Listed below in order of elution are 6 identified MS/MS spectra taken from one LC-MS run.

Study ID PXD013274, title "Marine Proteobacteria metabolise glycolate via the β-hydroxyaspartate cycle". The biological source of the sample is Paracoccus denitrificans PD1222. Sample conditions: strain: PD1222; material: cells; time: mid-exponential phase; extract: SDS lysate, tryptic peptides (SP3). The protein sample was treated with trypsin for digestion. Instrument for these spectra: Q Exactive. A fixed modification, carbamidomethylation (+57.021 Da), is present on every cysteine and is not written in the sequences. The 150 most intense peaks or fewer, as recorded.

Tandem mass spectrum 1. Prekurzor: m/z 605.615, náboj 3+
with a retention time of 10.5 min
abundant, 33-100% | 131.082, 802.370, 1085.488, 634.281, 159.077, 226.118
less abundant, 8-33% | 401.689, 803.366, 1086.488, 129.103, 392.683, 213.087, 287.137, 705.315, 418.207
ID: SAQNSNKPDAPATDENR (0.90)
Theoretical neutral mass: 1813.8191 Da
Residues whose order the peaks leave open: S1-A2, N4-K7, P8-A10, T13-D14, E15-R17
Assignments: y3 +ENR 418.21, y5 +TD 634.28, y6 +A 705.32, y7 +P 802.37, y7++ 401.69, y10 +PDA 1085.49, b2 +SA 159.08, b3 +Q 287.14, y7-H2O++ 392.68, a2 131.08, int PD 213.09, y7 M+1 803.37, y10 M+1 1086.49

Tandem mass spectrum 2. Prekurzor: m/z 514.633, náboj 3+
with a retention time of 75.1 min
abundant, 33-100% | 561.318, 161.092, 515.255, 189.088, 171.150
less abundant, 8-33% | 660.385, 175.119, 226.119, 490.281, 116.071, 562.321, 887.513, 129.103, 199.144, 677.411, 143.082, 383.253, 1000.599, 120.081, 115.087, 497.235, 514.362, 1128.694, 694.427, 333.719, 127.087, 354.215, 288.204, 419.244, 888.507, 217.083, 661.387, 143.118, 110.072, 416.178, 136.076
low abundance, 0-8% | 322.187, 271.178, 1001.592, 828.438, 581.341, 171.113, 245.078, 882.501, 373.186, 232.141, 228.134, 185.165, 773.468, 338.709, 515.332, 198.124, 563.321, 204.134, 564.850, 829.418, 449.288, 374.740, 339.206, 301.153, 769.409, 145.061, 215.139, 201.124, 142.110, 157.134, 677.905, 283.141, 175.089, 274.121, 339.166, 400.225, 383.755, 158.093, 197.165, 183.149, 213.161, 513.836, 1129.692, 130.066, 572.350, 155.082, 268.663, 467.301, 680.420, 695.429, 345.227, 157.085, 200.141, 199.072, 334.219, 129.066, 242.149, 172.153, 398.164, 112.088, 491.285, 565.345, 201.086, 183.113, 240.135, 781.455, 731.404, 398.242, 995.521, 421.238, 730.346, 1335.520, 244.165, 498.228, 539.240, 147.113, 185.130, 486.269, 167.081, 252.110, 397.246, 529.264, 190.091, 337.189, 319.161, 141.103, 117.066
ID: TSPQKLNLVAAMIR (0.99)
Theoretical neutral mass: 1540.8759 Da
Residues whose order the peaks leave open: T1-S2, P3-Q4
Assignments: y1 +R 175.12, y2 +I 288.20, y3 +M 419.24, y4 +A 490.28, y5 +A 561.32, y6 +V 660.39, y7 +L 773.47, y8 +N 887.51, y9 +L 1000.60, y10 +K 1128.69, y10++ 564.85, y12++ +PQ 677.41, b2 +TS 189.09, b8 882.50, y1-NH3 158.09, y2-NH3 271.18, y6-NH3++ 322.19, a2 161.09, int AA-CO 115.09, int AA 143.08, int VA-CO 143.12, int VA 171.11, int LV-CO 185.17, int PQ-CO 198.12, int LN-CO 200.14, int LV 213.16, int PQ 226.12, int LN 228.13, int VAA 242.15, int AAM 274.12, int PQK 354.22, int NLVA 398.24, int PQKL 467.30, int PQKLN 581.34, int PQKLNL 694.43, imm(R-NH3) 112.09, b2 M+1 190.09, y4 M+1 491.29, y5 M+1 562.32, y5 M+2 563.32, y6 M+1 661.39, int PQKLNL M+1 695.43, y10 M+1 1129.69

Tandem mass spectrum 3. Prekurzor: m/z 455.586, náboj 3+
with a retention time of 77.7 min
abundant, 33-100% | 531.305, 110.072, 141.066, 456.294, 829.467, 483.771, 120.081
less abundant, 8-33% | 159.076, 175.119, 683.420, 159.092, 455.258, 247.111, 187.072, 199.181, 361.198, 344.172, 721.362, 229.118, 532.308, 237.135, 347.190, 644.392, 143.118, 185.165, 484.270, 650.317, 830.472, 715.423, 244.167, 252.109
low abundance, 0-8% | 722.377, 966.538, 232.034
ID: ADIVHNAIGLWR (0.99)
Theoretical neutral mass: 1363.7361 Da
Residues whose order the peaks leave open: A1-D2, I3-V4, G9-L10
Assignments: y1 +R 175.12, y2 +W 361.20, y4 +GL 531.31, y5 +I 644.39, y6 +A 715.42, y7 +N 829.47, y8 +H 966.54, y8++ 483.77, b2 +AD 187.07, b6 650.32, b7 +A 721.36, y2-NH3 344.17, a2 159.08, int DI 229.12, int VH 237.14, int HN 252.11, imm(H) 110.07, imm(W) 159.09, y8++ M+1 484.27, y4 M+1 532.31, y7 M+1 830.47

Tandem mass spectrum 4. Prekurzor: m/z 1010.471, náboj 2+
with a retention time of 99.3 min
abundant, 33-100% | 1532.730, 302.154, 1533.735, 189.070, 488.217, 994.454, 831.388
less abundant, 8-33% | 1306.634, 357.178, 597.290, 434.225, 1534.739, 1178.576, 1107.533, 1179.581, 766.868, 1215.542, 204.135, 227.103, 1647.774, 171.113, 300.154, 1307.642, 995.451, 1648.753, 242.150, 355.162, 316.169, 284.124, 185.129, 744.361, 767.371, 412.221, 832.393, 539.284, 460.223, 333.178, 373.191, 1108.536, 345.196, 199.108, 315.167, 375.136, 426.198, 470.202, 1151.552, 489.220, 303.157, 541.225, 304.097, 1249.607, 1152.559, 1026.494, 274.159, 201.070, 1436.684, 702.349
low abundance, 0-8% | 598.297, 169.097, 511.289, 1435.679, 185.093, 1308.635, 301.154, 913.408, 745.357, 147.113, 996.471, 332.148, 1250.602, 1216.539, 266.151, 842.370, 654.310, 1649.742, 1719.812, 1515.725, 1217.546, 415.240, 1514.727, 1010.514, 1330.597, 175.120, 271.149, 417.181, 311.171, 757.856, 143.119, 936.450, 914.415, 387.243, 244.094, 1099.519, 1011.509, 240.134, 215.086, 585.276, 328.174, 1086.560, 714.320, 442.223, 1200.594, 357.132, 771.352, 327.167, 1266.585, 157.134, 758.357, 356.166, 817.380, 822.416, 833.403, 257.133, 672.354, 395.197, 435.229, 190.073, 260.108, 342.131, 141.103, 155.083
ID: MGLADPEGAALYSFYTEGK (0.99)
Theoretical neutral mass: 2018.9295 Da
Residues whose order the peaks leave open: M1-G2
Assignments: y1 +K 147.11, y2 +G 204.14, y3 +E 333.18, y4 +T 434.23, y5 +Y 597.29, y6 +F 744.36, y7 +S 831.39, y8 +Y 994.45, y9 +L 1107.53, y10 +A 1178.58, y11 +A 1249.61, y12 +G 1306.63, y13 +E 1435.68, y14 +P 1532.73, y14++ 766.87, y15 +D 1647.77, b2 +MG 189.07, b3 +L 302.15, b4 +A 373.19, b5 +D 488.22, b6 +P 585.28, b7 +E 714.32, b9 +GA 842.37, b10 +A 913.41, b11 +L 1026.49, y3-H2O 315.17, y14-H2O 1514.73, y14-H2O++ 757.86, y18-NH3++ 936.45, b5-H2O 470.20, a3 274.16, a4 345.20, a5 460.22, int GL-CO 143.12, int LA-CO 157.13, int GL 171.11, int LA 185.13, int PE-CO 199.11, int PE 227.10, int GLA 242.15, int ADP 284.12, int LAD 300.15, int DPE 342.13, int PEGA 355.16, int GLAD 357.18, int PEGAA 426.20, int PEGAAL 539.28, b2 M+1 190.07, int LAD M+1 301.15, b3 M+1 303.16, int PEGA M+1 356.17, y4 M+1 435.23, b5 M+1 489.22, y5 M+1 598.30, y6 M+1 745.36, y14-H2O++ M+1 758.36, y14++ M+1 767.37, y7 M+1 832.39, y7 M+2 833.40, b10 M+1 914.42, y8 M+1 995.45, y9 M+1 1108.54, y10 M+1 1179.58, y11 M+1 1250.60, y12 M+1 1307.64, y12 M+2 1308.64, y13 M+1 1436.68, y14-H2O M+1 1515.73, y14 M+1 1533.74, y14 M+2 1534.74

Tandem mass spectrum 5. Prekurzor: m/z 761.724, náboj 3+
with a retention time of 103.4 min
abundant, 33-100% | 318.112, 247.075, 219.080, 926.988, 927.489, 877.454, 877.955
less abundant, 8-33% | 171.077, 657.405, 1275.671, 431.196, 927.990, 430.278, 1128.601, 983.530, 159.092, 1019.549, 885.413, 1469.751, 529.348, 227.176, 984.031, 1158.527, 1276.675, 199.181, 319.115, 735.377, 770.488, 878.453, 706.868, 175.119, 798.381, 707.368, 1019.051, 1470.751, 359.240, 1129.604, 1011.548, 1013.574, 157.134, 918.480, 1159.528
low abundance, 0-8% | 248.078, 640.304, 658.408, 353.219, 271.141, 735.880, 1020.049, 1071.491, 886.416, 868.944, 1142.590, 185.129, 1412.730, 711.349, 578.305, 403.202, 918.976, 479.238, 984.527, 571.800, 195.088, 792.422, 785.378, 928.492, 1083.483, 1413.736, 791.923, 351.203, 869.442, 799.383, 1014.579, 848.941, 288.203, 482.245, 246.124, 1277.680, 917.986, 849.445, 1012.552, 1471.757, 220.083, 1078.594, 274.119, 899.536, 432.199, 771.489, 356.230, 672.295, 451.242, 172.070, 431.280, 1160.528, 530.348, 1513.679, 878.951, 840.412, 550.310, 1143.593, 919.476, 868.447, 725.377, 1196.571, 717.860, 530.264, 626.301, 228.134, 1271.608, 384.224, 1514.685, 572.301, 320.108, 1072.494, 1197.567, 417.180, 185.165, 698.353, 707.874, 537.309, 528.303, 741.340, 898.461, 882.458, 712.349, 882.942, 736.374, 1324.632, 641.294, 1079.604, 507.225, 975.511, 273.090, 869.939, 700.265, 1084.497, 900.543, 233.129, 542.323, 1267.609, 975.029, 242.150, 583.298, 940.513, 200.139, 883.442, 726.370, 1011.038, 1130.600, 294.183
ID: DMAIVGNIGHFDNEIQVAALR (0.99)
Theoretical neutral mass: 2282.1478 Da
Residues whose order the peaks leave open: D1-M2
Assignments: y1 +R 175.12, y2 +L 288.20, y3 +A 359.24, y4 +A 430.28, y5 +V 529.35, y6 +Q 657.41, y7 +I 770.49, y8 +E 899.54, y9 +N 1013.57, y10 +D 1128.60, y11 +F 1275.67, y12 +H 1412.73, y12++ 706.87, y13 +G 1469.75, y13++ 735.38, y14++ +I 791.92, y15++ +N 848.94, y16++ +G 877.45, y17++ +V 926.99, y18++ +I 983.53, y19++ +A 1019.05, b2 +DM 247.08, b3 +A 318.11, b4 +I 431.20, b5 +V 530.26, b14 1513.68, y12-NH3++ 698.35, y13-H2O++ 726.37, y16-H2O++ 868.45, y16-NH3++ 868.94, y17-H2O++ 917.99, y17-NH3++ 918.48, a2 219.08, a4 403.20, int AI-CO 157.13, int GN 172.07, int AI 185.13, int GH 195.09, int NI-CO 200.14, int NI 228.13, int IQ 242.15, int VGN 271.14, int IVGN 384.22, a2 M+1 220.08, b2 M+1 248.08, b3 M+1 319.12, y4 M+1 431.28, b4 M+1 432.20, y5 M+1 530.35, y6 M+1 658.41, y12++ M+1 707.37, y12++ M+2 707.87, y13++ M+1 735.88, y7 M+1 771.49, y14++ M+1 792.42, y15++ M+1 849.45, y16-NH3++ M+1 869.44, y16-NH3++ M+2 869.94, y16++ M+1 877.96, y16++ M+2 878.45, y16++ M+3 878.95, y8 M+1 900.54, y17-NH3++ M+1 918.98, y17-NH3++ M+2 919.48, y17++ M+1 927.49, y17++ M+2 927.99, y17++ M+3 928.49, y18++ M+1 984.03, y18++ M+2 984.53, y9 M+1 1014.58, y19++ M+1 1019.55, y19++ M+2 1020.05, y10 M+1 1129.60, y10 M+2 1130.60, y11 M+1 1276.68, y11 M+2 1277.68, y12 M+1 1413.74, y13 M+1 1470.75, y13 M+2 1471.76, b14 M+1 1514.69
Probable second peptide in the scan: ILISDVQGNAISWSSAGTMGFK/3 at m/z 761.39, with b2 227.18, y2 294.18, y3 351.20, y4 482.25, b5 542.32, y7 711.35, y8 798.38, y9 885.41, b9 940.51, b10 1011.55, y10 1071.49, y11 1158.53, y12 1271.61

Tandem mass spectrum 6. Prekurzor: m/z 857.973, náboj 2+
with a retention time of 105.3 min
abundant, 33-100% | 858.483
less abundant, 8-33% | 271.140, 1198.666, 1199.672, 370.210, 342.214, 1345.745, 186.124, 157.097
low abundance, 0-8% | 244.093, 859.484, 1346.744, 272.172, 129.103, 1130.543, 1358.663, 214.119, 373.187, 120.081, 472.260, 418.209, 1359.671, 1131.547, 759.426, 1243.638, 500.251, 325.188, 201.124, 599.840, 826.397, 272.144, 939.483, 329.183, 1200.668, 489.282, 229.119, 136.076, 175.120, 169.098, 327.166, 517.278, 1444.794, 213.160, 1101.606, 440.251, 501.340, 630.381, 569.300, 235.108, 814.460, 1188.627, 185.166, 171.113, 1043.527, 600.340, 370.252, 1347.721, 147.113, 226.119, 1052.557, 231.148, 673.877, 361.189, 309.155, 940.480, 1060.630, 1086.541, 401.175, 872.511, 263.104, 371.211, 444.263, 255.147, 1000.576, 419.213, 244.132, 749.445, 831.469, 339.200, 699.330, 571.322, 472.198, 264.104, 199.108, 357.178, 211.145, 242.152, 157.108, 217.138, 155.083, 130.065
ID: GVNVFPTQIEEQILK (0.99)
Theoretical neutral mass: 1713.9301 Da
Residues whose order the peaks leave open: G1-V2, Q12-L14
Assignments: y1 +K 147.11, y4 +QIL 501.34, y5 +E 630.38, y6 +E 759.43, y7 +I 872.51, y8 +Q 1000.58, y9 +T 1101.61, y10 +P 1198.67, y10++ 599.84, y11 +F 1345.75, y12 +V 1444.79, b2 +GV 157.10, b3 +N 271.14, b4 +V 370.21, b5 +F 517.28, b5-NH3 500.25, a2 129.10, a4 342.21, a5 489.28, int PT-CO 171.11, int VN-CO 186.12, int PT 199.11, int VN 214.12, int QI 242.15, int PTQ-H2O 309.16, int PTQ 327.17, int NVF 361.19, int PTQI 440.25, imm(F) 120.08, b3 M+1 272.14, b4 M+1 371.21, y10++ M+1 600.34, y10 M+1 1199.67, y10 M+2 1200.67, y11 M+1 1346.74